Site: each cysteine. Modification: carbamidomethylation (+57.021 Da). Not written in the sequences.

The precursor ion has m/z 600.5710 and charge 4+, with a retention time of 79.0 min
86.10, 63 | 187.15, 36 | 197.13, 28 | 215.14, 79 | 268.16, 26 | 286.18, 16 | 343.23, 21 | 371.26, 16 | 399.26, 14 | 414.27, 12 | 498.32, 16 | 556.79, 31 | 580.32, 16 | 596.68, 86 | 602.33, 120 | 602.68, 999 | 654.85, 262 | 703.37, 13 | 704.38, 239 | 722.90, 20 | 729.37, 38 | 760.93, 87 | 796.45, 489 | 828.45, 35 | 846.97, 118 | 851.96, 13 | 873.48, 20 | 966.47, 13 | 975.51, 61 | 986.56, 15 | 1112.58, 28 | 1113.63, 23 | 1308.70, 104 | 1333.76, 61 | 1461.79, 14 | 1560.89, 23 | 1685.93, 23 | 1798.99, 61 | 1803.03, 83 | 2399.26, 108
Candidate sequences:
- LGDINAQFNEALPHAHGLIGVGR: 0.60
Fragment ions:
ion	m/z
y11	1113.63
prec	2399.26
immonium L/I	86.10

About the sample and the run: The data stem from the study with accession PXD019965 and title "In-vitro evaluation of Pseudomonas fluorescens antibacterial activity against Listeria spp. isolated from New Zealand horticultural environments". Species: Pseudomonas fluorescens. Recorded for this sample: material: cells; medium: BHI broth; time: 24 h growth; extract: whole-cell lysate, tryptic digest. The digestion used trypsin. Acquisition was done on TripleTOF 6600.